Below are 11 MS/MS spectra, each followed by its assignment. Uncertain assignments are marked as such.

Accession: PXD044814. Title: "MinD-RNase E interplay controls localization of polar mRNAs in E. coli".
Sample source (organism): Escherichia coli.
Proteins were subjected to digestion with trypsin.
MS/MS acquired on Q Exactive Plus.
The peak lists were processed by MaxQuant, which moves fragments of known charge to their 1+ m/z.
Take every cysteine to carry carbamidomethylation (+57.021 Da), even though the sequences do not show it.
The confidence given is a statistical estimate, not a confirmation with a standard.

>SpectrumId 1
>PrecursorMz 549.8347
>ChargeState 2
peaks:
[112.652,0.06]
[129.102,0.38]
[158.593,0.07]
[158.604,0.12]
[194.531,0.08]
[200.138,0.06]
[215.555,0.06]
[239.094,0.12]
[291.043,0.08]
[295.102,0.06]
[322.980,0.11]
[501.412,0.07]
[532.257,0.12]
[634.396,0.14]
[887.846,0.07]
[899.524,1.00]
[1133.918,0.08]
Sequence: no peptide assigned

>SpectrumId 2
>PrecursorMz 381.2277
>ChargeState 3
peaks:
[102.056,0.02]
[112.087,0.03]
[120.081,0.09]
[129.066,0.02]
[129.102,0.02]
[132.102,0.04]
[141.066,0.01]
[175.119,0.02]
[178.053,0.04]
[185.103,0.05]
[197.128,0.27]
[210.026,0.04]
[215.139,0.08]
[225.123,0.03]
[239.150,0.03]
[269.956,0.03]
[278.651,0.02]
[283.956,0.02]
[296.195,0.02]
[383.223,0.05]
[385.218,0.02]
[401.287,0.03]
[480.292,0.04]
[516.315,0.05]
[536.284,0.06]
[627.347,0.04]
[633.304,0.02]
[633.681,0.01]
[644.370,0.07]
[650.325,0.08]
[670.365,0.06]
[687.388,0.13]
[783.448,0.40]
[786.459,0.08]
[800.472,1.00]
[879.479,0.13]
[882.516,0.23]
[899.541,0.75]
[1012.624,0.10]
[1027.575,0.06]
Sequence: KNIAAAGVLER (confidence 0.50)
Marked peaks: immonium E (102.056); immonium R-NH3 (112.087); y1+ (175.119); y8-NH3++ (385.218); b5-H2O+ (480.292); y4+ (516.315); y6-NH3+ (627.347); y6+ (644.370); y8+ (786.459); y9-NH3+ (882.516); y9+ (899.541)

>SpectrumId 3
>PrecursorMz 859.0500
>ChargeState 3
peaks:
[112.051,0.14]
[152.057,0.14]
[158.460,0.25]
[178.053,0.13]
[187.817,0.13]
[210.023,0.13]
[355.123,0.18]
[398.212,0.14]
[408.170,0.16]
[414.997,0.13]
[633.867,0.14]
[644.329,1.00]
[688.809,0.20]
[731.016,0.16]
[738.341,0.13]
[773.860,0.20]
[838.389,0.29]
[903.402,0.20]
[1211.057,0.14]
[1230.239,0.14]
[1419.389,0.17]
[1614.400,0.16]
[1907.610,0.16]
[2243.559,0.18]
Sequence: unassigned

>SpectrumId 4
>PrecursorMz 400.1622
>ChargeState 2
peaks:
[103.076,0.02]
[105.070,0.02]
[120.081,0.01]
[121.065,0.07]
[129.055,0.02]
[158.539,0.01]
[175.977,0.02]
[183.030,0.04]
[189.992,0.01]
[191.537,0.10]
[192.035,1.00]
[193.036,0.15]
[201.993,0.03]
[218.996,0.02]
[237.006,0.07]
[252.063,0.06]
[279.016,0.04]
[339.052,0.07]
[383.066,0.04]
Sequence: unassigned

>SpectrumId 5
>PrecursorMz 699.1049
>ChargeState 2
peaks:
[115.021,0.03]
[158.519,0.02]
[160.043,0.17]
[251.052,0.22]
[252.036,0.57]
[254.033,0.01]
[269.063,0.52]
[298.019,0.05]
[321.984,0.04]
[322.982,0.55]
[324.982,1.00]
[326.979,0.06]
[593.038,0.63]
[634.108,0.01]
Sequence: unknown

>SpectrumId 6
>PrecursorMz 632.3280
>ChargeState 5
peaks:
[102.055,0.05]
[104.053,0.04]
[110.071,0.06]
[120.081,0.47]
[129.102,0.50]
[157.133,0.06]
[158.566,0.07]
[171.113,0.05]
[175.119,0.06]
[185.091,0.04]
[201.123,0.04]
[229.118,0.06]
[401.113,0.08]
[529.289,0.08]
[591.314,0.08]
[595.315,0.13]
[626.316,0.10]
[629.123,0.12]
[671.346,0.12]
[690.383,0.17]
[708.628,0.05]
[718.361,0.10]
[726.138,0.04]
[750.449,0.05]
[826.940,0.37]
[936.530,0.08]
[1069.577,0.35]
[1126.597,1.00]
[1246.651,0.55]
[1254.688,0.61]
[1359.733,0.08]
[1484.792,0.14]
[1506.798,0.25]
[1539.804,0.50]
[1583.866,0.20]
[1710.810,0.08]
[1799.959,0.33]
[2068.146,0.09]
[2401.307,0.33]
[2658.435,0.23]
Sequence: ELVTMPHHPYTQALIRAIPDFGSAMPHK (confidence 0.25)
Marked peaks: a1+ (102.055); immonium M (104.053); immonium H (110.071); immonium F (120.081); y1-H2O+ (129.102); b6+ (671.346); y15++ (826.940); y14+ (1539.804)

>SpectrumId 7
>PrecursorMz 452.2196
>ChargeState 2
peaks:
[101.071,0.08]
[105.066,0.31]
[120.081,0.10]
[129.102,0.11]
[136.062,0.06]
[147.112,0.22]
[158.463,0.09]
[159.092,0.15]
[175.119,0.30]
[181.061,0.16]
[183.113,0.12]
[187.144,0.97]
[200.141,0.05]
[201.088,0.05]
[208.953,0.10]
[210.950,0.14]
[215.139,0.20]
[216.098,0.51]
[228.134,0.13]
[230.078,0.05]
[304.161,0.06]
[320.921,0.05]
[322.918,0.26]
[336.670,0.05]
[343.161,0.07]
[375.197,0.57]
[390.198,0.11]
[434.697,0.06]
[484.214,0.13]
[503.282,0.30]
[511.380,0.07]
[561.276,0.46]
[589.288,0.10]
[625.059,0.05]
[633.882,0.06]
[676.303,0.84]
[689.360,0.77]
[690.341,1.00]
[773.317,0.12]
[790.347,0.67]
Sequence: LNDWAER (confidence 0.98)
Marked peaks: immonium W (159.092); y1+ (175.119); a2+ (200.141); b2+ (228.134); y2+ (304.161); b3+ (343.161); y3+ (375.197); y4+ (561.276); y5+ (676.303); y6-NH3+ (773.317); y6+ (790.347)

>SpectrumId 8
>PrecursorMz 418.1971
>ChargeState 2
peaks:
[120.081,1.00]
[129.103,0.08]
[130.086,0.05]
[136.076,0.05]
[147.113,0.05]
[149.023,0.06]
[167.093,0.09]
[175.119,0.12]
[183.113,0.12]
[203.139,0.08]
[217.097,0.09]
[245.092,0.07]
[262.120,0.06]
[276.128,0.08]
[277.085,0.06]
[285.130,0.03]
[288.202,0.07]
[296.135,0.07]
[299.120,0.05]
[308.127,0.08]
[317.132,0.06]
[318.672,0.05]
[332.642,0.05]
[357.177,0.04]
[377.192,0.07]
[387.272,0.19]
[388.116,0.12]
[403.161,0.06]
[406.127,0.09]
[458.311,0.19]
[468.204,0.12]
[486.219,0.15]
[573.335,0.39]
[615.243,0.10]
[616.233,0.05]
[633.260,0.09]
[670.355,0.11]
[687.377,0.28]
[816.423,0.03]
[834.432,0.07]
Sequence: QVEEM[Oxidation]LA (confidence 0.50)
Marked peaks: y2+ (203.139); b3+ (357.177); b4-H2O+ (468.204); b4+ (486.219); b5-H2O+ (615.243); b5-NH3+ (616.233); b5+ (633.260)

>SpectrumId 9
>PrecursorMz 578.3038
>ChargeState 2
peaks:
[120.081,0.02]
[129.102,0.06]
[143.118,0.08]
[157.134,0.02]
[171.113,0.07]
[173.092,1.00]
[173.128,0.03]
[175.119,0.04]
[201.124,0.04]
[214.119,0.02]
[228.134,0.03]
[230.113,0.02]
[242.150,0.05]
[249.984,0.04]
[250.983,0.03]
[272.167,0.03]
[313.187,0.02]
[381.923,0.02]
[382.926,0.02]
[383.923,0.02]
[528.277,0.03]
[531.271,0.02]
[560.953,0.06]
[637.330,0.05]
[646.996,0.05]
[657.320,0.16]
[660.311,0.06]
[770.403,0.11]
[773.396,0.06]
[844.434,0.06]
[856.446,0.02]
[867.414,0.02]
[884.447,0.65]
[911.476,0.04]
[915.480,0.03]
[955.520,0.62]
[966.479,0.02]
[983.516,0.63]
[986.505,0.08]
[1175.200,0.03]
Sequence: unknown

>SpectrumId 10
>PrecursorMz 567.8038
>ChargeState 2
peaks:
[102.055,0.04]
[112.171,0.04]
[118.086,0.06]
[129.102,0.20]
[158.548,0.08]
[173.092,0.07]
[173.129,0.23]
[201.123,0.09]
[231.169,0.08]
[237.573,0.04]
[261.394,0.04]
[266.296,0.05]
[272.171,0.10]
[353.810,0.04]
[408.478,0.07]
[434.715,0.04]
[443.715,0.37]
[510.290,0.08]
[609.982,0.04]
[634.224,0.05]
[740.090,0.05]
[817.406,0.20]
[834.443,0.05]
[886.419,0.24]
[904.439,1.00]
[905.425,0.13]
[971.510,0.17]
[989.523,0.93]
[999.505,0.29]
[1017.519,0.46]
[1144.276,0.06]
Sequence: no reliable match

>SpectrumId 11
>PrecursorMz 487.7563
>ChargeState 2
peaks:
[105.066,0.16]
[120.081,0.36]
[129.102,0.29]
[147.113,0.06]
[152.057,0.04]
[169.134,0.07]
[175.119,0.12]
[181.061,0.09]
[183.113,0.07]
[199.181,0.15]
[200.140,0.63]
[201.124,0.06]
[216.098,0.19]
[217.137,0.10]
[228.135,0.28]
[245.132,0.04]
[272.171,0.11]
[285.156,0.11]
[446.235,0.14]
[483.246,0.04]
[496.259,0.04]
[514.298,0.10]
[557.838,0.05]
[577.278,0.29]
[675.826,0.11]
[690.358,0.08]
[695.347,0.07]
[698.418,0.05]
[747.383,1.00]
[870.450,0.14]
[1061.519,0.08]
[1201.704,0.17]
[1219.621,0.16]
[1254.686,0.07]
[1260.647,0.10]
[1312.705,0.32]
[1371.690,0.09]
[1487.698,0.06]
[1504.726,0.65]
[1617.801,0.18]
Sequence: NLGLMAAER (confidence 0.85)
Marked peaks: y1+ (175.119); a2+ (200.140); b2+ (228.135); b3+ (285.156); y4+ (446.235); y5+ (577.278); y6+ (690.358); y7+ (747.383)